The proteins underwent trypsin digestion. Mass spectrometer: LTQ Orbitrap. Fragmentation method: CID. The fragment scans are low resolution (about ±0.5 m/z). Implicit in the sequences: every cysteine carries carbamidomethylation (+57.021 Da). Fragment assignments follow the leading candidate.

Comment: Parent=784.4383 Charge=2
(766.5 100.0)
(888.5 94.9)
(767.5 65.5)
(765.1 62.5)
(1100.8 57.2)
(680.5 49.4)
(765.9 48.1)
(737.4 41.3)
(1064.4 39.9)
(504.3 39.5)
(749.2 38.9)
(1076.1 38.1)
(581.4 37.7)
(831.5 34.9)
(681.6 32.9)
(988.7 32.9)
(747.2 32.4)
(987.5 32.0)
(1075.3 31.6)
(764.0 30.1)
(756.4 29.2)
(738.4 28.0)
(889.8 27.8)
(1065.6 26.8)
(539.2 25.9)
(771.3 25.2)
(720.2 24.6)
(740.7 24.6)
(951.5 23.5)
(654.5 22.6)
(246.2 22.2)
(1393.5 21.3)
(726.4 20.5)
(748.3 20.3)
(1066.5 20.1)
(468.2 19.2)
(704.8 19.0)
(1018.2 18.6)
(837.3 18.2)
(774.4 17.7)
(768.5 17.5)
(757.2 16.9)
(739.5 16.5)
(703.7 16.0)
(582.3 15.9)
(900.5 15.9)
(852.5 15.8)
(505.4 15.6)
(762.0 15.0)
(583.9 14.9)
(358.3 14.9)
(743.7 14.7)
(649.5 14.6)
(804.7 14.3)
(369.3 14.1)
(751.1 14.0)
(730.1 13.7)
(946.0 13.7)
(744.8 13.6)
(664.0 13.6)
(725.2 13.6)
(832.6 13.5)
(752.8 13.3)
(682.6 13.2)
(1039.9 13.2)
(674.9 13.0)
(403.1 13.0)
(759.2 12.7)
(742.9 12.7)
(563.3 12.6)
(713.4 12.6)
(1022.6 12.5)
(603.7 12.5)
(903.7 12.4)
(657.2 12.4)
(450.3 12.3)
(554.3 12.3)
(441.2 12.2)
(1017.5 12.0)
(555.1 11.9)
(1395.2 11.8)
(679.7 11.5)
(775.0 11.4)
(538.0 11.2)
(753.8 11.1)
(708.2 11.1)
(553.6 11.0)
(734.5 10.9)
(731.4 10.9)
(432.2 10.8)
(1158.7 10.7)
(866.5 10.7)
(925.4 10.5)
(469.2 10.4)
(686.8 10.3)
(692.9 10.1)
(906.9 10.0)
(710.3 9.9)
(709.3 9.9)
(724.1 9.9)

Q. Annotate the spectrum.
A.
504.3  y(4)
831.5  y(7)
888.5  y(8)
987.5  y(9)
1100.8  y(10)
369.3  b(4)
581.4  b(6)
680.5  b(7)
737.4  b(8)
852.5  b(9)
951.5  b(10)
450.3  b(5)-18
563.3  b(6)-18
505.4  y(4) 13C
582.3  b(6) 13C
832.6  y(7) 13C

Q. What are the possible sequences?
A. SPIAVIVGDVLDDVR
Match confidence: 0.99

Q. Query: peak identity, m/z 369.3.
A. The ion at m/z 369.3 is b(4), corresponding to the first 4 residues (SPIA), charge 1+.

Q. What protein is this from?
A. Large ribosomal subunit protein eL18 (RPL18-A, P50885), residues 84 to 98.

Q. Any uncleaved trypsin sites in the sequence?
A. No site was missed.

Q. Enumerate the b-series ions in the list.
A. b4, b6, b7, b8, b9 and b10.